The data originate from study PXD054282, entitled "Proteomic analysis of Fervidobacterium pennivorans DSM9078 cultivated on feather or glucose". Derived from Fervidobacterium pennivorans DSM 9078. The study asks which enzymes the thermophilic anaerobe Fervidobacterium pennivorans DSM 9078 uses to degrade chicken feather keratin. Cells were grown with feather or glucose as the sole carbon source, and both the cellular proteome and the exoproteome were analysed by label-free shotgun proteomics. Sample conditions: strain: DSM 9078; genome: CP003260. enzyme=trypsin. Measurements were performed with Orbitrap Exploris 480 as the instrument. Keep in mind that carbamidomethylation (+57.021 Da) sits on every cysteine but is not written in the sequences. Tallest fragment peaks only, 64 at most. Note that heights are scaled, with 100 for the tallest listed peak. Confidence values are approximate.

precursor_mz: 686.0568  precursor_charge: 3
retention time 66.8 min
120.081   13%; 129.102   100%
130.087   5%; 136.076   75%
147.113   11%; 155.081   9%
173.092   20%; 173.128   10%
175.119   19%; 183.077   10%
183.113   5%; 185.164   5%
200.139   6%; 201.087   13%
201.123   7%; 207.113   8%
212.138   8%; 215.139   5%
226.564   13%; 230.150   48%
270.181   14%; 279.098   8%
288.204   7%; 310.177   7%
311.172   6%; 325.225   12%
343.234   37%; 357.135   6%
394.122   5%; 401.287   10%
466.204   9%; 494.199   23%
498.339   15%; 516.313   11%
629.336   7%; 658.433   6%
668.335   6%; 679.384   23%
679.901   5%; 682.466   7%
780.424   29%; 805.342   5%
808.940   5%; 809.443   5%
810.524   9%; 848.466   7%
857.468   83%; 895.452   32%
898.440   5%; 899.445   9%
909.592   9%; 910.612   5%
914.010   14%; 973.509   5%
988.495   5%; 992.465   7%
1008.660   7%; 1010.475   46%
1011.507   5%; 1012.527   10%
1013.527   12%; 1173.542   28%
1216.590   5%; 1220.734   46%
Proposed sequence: TKIPGSDHPDVVQALPLLR
Probability correct: 0.99
Other contenders: -
Mass error: +0.4 ppm
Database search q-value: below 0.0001
From protein: NADPH-dependent glutamate synthase beta chain-like oxidoreductase (Ferpe_2010, H9UEW4)
Protein positions: 402-420
Protein's organism: Fervidobacterium pennivorans
Observed mass: 2055.149 Da
Specificity: one end was not made by the enzyme
Order not shown by the fragments: T1-K2, S6-H8, P9-D10, A14-L15
Annotation: {"175.119": "y1", "212.138": "b2-H2O", "230.150": "b2", "288.204": "y2", "325.225": "b3-H2O", "343.234": "b3", "401.287": "y3", "494.199": "internal PGSDH", "498.339": "y4", "682.466": "y6", "780.424": "y14++", "808.940": "y15++", "809.443": "y15++ iso1", "810.524": "y7", "848.466": "y16-H2O++", "857.468": "y16++", "909.592": "y8", "914.010": "y17++", "1008.660": "y9", "1220.734": "y11"}